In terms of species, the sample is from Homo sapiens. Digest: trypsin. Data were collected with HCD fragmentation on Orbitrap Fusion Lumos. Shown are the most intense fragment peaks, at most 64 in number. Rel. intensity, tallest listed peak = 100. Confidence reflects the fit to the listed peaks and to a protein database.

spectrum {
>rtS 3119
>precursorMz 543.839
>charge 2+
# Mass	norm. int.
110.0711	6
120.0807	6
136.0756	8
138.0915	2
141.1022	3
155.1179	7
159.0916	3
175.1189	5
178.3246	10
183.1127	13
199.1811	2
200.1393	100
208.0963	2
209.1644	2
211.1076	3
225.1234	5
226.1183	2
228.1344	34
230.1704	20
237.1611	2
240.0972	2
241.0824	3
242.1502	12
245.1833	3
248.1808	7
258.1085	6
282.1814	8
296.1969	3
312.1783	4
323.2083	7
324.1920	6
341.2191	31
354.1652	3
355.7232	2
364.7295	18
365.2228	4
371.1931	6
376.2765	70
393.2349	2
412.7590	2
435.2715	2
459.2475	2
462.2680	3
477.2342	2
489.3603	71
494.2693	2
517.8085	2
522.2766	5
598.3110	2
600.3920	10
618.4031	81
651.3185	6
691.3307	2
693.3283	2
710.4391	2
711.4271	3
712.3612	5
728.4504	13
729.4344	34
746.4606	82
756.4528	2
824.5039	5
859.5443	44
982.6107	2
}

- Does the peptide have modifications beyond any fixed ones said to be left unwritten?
  Yes, it bears a TMT 6/10/11-plex tag on K7.

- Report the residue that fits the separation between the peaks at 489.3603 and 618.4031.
  The interval measures 129.0428 and matches glutamate (E), residue mass 129.0426.

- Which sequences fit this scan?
  NLLQELK(tmt)
Conf.: secure
Next best: none close

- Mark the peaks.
  a2 200.1393
y4 746.4606
y3 618.4031
y2 489.3603
y1 376.2765
y5 859.5443
y4-NH3 729.4344
b2 228.1344
b3 341.2191
tag ion 230.1704
y4-H2O++ 364.7295
y4-H2O 728.4504
int(LQ) 242.1502
y3-H2O 600.3920
b3-H2O 323.2083
b3-NH3 324.1920
int(LQE) 371.1931
int(QE) 258.1085
y4-NH3++ 365.2228
b2-NH3 211.1076
int(QE-H2O) 240.0972

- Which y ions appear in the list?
  y1, y2, y3, y4 and y5.

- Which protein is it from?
  Structural maintenance of chromosomes protein 4 (SMC4, Q9NTJ3), residues 992 to 998.